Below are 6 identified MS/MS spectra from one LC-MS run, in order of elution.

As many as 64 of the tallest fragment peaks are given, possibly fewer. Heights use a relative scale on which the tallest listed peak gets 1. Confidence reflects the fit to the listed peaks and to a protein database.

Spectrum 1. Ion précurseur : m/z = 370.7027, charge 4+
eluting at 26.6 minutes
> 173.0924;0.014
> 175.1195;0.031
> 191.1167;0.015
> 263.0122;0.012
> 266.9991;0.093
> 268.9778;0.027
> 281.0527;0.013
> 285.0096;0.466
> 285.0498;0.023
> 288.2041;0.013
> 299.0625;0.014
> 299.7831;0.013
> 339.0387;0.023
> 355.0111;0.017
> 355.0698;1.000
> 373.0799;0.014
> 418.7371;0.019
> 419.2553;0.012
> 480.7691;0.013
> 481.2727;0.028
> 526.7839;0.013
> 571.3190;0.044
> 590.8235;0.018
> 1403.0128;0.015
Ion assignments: 175.1195: y1; 571.3190: y5; 418.7371: y7^2; 526.7839: y9^2; 590.8235: y10^2
Putative peptide: LADKTDHKGELPR
How sure: strong, 90%

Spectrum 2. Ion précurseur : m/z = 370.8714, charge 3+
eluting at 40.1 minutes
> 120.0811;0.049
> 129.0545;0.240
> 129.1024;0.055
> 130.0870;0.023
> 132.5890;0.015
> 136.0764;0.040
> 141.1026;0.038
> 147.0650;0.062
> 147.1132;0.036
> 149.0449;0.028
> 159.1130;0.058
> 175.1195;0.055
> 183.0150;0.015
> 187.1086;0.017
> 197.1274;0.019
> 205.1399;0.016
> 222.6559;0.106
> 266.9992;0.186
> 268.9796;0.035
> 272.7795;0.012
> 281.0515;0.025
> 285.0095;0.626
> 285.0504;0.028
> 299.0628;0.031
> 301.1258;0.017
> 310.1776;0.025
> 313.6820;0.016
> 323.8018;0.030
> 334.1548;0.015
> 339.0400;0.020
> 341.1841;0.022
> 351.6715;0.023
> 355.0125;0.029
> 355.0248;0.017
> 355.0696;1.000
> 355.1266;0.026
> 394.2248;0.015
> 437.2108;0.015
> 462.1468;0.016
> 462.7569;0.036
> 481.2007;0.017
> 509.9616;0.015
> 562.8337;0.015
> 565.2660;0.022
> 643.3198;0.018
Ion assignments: 175.1195: y1; 222.6559: y3^2; 394.2248: y6^2; 462.7569: y7^2; 187.1086: b2; 334.1548: b6^2; 159.1130: a2
Putative peptide: SVHIDDLRR
How sure: strong, 85%

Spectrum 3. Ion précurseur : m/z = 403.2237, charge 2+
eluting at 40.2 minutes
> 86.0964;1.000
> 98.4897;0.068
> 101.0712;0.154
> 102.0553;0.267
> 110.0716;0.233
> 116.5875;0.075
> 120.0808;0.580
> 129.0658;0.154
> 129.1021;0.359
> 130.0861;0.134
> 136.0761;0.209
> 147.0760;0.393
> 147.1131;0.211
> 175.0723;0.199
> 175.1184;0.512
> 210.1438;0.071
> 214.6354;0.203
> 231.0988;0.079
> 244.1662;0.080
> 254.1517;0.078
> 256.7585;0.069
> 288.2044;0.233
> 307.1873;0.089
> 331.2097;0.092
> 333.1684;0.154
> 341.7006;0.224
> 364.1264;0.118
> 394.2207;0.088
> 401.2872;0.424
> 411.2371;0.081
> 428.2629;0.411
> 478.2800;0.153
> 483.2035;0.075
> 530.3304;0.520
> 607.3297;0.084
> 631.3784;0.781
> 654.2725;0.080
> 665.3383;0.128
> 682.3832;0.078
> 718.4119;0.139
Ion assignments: 175.1184: y1; 288.2044: y2; 401.2872: y3; 530.3304: y4; 631.3784: y5; 718.4119: y6; 175.0723: b2; 307.1873: y5-H2O^2; 147.0760: a2; 394.2207: precursor-H2O^2; 231.0988: int. TE; 86.0964: L/I immonium; 102.0553: E immonium
Putative peptide: SSTELLR
How sure: very strong, 99%

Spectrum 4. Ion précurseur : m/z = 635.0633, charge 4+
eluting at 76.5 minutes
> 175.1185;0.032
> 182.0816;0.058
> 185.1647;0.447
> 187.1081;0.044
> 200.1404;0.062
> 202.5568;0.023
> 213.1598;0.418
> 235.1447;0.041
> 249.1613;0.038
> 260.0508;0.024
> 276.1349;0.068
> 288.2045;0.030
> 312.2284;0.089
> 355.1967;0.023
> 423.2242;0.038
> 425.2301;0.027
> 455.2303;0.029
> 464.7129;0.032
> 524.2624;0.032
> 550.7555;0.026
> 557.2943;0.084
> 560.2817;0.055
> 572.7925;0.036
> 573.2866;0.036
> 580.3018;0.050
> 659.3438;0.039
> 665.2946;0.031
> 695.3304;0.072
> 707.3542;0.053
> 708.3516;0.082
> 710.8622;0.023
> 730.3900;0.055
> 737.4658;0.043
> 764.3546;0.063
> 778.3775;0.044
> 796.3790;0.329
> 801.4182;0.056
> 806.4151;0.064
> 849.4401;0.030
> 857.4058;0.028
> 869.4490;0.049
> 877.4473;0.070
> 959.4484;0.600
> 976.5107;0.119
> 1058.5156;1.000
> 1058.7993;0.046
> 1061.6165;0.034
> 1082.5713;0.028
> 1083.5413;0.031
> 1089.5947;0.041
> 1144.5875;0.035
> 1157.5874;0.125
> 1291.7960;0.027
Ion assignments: 423.2242: y3; 560.2817: y4; 659.3438: y5; 730.3900: y6; 801.4182: y7; 1144.5875: y10; 572.7925: y10^2; 710.8622: y12^2; 200.1404: b2; 557.2943: b5; 869.4490: b8; 550.7555: b10-NH3^2; 796.3790: b14-NH3^2
Putative peptide: AKELDPTNM(+15.99)TYITNQAAVHFEK
How sure: strong, 90%

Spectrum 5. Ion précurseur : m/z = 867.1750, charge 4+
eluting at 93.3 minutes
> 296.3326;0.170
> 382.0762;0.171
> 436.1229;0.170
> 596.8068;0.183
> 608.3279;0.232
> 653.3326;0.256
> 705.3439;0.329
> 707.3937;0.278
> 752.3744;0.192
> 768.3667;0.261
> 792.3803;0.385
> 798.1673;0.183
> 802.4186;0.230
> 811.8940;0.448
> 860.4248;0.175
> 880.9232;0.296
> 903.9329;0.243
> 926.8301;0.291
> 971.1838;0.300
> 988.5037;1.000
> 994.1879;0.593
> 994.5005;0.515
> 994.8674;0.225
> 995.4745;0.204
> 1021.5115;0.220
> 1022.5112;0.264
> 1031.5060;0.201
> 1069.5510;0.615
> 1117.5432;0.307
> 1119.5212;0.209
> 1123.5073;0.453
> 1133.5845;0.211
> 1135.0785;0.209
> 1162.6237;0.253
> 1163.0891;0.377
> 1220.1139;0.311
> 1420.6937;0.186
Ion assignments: 705.3439: y6; 792.3803: y7; 988.5037: y9; 1117.5432: y10; 608.3279: b6; 707.3937: b7; 596.8068: b11^2; 1420.6937: b13; 811.8940: b15^2; 860.4248: b16^2; 903.9329: b17^2
Putative peptide: RGASHVVLENEIDSDPSLNDSLEPVSPEFQGK
How sure: strong, 90%

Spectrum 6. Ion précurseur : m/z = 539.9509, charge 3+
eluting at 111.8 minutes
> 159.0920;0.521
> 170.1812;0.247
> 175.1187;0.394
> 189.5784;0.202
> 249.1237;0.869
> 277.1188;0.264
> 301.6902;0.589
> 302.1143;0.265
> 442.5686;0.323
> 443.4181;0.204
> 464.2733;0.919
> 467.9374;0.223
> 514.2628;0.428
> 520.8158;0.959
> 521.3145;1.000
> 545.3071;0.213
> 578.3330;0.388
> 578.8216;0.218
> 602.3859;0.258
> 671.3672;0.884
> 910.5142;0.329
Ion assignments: 175.1187: y1; 301.6902: y5^2; 464.2733: y8^2; 520.8158: y9^2; 578.3330: y10^2; 671.3672: y11^2; 277.1188: b2; 910.5142: y8-NH3; 249.1237: a2; 302.1143: int. WD; 159.0920: W immonium; 521.3145: y9^2 13C
Putative peptide: FEWDLPLDGTLRR
How sure: very strong, 99%

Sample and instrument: Origin (species): Mus musculus. Proteins were proteolysed with trypsin. Spectra were recorded on Orbitrap Exploris 480 using HCD fragmentation.